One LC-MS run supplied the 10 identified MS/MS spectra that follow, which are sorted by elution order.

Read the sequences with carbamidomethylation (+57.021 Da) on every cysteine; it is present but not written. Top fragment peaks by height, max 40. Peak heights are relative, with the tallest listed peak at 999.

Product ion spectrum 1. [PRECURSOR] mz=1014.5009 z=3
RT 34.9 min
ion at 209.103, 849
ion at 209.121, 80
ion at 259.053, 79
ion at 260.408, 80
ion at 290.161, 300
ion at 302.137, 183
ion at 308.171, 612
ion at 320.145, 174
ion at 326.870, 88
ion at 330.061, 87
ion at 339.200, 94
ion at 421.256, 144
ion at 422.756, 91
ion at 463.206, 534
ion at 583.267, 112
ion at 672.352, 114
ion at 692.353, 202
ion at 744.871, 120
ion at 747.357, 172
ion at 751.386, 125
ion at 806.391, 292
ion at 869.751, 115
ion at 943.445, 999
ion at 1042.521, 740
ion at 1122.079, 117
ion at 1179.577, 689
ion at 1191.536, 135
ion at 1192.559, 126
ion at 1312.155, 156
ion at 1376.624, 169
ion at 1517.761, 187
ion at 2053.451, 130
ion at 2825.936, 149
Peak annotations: 943.445 is y8; 209.103 is b2; 1042.521 is y9; 1179.577 is y10; 308.171 is b3; 290.161 is b3-18; 806.391 is y7; 692.353 is y6; 1517.761 is y13; 421.256 is b4; 672.352 is b6; 339.200 is int(PLQ)
What it could be: {"HAVIHNQTNGSTYTPLQHVHNGQGQFR": "very likely, 90%"}

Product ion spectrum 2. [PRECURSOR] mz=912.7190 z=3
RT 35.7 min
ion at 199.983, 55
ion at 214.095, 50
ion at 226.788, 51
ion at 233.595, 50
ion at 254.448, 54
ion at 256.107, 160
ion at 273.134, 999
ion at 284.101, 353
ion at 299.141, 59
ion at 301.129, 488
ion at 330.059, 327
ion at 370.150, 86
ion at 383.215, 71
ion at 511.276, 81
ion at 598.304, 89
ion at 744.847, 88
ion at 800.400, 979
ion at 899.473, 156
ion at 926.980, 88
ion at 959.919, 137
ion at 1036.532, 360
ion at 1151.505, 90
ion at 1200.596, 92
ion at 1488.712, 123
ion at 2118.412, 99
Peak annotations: 273.134 is a2; 800.400 is y7; 301.129 is b2; 1036.532 is y9; 284.101 is b2-17; 899.473 is y8; 1488.712 is y13; 598.304 is y5; 744.847 is y13(2+); 370.150 is b3-18; 511.276 is y4; 383.215 is y3
What it could be: {"NWSETSDSPEDSSDYHVTTSQHAR": "very likely, 90%"}

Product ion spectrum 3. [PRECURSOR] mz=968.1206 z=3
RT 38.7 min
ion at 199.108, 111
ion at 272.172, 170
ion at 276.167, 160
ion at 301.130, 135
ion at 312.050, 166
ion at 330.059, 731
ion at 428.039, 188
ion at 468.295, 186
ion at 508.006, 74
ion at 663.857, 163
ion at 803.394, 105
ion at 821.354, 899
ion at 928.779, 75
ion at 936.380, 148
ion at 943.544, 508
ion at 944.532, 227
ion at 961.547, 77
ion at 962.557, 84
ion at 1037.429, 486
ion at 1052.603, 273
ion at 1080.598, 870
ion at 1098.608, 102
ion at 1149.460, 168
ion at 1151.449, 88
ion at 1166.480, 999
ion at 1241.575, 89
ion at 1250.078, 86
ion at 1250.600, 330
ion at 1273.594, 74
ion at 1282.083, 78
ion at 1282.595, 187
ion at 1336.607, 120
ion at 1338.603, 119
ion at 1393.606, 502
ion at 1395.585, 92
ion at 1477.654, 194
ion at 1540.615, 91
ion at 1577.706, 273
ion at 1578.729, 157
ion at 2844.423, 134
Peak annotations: 1166.480 is y9; 821.354 is y6; 1080.598 is b10-18; 943.544 is b9-18; 1393.606 is y12; 1037.429 is y8; 944.532 is b9-17; 1282.595 is y22(2+) 13C; 1149.460 is y9-17; 276.167 is y2; 936.380 is y7; 301.130 is int(HY); 1338.603 is y23(2+); 199.108 is a2; 803.394 is b15-18(2+); 1098.608 is b10; 1540.615 is y13; 1250.078 is y22-64(2+); 962.557 is b9 13C; 1282.083 is y22(2+); 961.547 is b9; 1273.594 is y22-17(2+)
What it could be: {"EPIPVRPTAHYTM[+15.9949]GGIETDQQCETR": "very likely, 90%"}

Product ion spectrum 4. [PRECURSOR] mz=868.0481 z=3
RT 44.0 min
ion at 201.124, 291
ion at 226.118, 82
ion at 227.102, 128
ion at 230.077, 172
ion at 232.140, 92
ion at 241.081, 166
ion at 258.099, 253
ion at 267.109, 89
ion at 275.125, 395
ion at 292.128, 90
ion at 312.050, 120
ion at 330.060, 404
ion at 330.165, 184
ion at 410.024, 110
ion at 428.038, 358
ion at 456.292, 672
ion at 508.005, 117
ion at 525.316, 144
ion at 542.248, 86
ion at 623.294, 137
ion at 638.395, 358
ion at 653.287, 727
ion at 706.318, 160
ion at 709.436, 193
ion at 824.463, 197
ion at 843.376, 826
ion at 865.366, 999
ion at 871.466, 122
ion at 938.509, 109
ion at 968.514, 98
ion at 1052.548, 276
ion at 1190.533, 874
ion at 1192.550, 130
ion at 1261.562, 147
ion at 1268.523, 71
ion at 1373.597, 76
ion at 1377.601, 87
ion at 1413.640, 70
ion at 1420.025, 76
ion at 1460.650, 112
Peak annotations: 865.366 is y7; 1190.533 is y10; 843.376 is b6; 653.287 is y5; 275.125 is b2; 1261.562 is y11; 227.102 is int(PE); 267.109 is int(HE)
What it could be: {"HHEYLYHVM[+15.9949]DAPEVPDAEYDR": "very likely, 90%"}

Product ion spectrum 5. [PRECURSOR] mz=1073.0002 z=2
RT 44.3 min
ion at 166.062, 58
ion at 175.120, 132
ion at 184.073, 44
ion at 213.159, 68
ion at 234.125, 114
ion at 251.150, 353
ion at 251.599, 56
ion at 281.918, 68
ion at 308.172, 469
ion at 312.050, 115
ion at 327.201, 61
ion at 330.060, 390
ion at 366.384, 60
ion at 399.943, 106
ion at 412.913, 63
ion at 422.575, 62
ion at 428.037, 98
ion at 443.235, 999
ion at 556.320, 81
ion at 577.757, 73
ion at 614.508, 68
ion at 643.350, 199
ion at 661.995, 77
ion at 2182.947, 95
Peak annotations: 443.235 is y4; 308.172 is b3; 251.150 is b2; 643.350 is y6; 175.120 is y1; 556.320 is y5
What it could be: {"IHGLAECM[+15.9949]QGEM[+15.9949]ISLPGNR": "very likely, 90%"}

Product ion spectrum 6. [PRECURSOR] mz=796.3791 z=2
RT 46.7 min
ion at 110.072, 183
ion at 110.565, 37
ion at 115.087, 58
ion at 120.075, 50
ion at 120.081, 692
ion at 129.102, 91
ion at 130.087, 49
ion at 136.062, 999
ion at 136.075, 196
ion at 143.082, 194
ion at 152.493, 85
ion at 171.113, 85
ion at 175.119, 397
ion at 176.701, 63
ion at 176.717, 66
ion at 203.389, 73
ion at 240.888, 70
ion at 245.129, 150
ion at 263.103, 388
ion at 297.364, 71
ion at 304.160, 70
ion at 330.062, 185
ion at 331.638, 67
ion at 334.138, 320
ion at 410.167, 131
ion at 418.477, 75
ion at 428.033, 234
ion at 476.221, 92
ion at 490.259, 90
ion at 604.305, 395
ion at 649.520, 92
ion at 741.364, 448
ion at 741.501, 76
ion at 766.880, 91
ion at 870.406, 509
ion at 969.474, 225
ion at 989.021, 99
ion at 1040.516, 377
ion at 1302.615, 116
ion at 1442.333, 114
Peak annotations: 120.081 is imm(F); 870.406 is y7; 741.364 is y6; 175.119 is y1; 604.305 is y5; 263.103 is int(FD); 1040.516 is y9; 334.138 is int(AFD); 969.474 is y8; 143.082 is b2; 110.072 is imm(H); 1302.615 is y11; 490.259 is y4; 171.113 is int(AV); 304.160 is y2; 115.087 is a2
What it could be: {"AAFDFAVEHNSVER": "near certain, 99%"}

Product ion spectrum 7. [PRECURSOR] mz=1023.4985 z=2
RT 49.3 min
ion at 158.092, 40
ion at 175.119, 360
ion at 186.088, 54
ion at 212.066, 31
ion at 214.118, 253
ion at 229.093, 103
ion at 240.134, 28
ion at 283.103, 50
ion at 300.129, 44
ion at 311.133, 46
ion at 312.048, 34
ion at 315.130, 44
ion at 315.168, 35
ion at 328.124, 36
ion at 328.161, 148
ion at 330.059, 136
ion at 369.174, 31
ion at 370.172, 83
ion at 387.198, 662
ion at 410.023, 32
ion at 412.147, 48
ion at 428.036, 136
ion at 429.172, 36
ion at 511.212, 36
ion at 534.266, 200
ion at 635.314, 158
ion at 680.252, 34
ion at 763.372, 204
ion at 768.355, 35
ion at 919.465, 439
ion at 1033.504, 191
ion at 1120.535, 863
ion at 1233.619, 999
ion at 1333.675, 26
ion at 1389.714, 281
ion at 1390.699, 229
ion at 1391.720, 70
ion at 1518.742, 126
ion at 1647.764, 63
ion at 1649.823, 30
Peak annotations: 1233.619 is y11; 1120.535 is y10; 387.198 is y3; 919.465 is y8; 175.119 is y1; 1389.714 is y13; 214.118 is b2; 763.372 is y6; 534.266 is y4; 1033.504 is y9; 635.314 is y5; 328.161 is b3; 1518.742 is y14; 229.093 is int(NN); 370.172 is y3-17; 186.088 is int(NA); 311.133 is b3-17; 300.129 is int(NNA); 315.130 is int(NAE); 158.092 is y1-17; 429.172 is int(NNAE); 511.212 is b5-17; 315.168 is int(LSN)
What it could be: {"VNNAEEGVLSNGVQTFPDR": "near certain, 99%"}

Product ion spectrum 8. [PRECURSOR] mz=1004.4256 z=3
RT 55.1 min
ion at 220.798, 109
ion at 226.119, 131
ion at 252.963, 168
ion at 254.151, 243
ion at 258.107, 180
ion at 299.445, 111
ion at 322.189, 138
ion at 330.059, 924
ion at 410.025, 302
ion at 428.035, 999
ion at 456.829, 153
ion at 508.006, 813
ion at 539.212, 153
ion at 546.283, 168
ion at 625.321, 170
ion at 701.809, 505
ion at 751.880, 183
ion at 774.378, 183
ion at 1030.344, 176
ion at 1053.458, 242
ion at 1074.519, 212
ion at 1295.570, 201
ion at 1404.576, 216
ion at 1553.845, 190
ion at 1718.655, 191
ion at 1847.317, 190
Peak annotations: 1404.576 is b13; 1074.519 is y9; 774.378 is y6; 1030.344 is b10; 546.283 is y4; 539.212 is b6; 322.189 is y2
What it could be: {"HDGSAATCDDFVQAM[+15.9949]EDASNVDLSHFR": "very likely, 90%"}

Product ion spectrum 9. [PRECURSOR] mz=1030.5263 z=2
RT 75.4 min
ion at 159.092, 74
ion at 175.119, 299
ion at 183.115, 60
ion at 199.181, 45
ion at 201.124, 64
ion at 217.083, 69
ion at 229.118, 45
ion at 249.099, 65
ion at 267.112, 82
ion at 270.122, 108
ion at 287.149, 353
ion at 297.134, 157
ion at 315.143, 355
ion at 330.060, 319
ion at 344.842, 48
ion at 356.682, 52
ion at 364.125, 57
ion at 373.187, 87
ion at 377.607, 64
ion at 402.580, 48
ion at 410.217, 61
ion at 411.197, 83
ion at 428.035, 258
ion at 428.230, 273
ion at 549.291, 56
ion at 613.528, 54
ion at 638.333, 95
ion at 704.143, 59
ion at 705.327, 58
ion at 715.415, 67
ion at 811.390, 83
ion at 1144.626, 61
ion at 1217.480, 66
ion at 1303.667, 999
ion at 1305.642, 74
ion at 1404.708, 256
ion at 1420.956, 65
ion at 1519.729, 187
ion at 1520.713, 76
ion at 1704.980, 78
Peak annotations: 1303.667 is y11; 315.143 is b2; 287.149 is a2; 175.119 is y1; 428.230 is b3; 1404.708 is y12; 1519.729 is y13; 297.134 is b2-18; 638.333 is b5-18; 373.187 is int(PFQ); 411.197 is b3-17; 159.092 is imm(W); 217.083 is int(DT); 715.415 is y6; 201.124 is int(ID-28); 410.217 is b3-18; 229.118 is int(ID)
What it could be: {"QWIIDTPFQSELENAIR": "very likely, 90%"}

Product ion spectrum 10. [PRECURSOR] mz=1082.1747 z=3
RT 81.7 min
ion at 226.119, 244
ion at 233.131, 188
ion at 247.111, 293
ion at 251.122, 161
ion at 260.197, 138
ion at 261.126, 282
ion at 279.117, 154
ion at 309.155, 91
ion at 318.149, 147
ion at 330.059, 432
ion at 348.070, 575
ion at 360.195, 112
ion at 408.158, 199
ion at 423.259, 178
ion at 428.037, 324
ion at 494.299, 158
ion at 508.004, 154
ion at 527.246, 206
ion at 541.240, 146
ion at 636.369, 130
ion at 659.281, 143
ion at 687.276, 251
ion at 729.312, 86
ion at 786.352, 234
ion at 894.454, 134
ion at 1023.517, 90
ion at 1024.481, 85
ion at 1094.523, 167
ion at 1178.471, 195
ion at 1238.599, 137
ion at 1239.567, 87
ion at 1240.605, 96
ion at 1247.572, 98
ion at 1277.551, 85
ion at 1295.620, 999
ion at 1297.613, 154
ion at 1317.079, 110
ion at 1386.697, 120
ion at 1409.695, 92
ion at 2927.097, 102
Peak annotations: 1295.620 is y13; 527.246 is int(PQTEA); 408.158 is b3; 1178.471 is b10; 423.259 is y3; 1094.523 is y10; 251.122 is a2; 494.299 is y4; 279.117 is b2; 318.149 is int(M[+15.9949]IG); 260.197 is y2; 1238.599 is y12; 894.454 is y8; 636.369 is y6; 360.195 is int(IVM[+15.9949]); 1023.517 is y9
What it could be: {"MFEEDPQTEAIVM[+15.9949]IGEIGGSAEEEAAAYIK": "very likely, 90%"}

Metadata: Runs appear to be phosphoproteomic analyses (HAMMOC phosphopeptide enrichment) of Klebsiella pneumoniae and a magA-related sample. Protease for the digest: trypsin.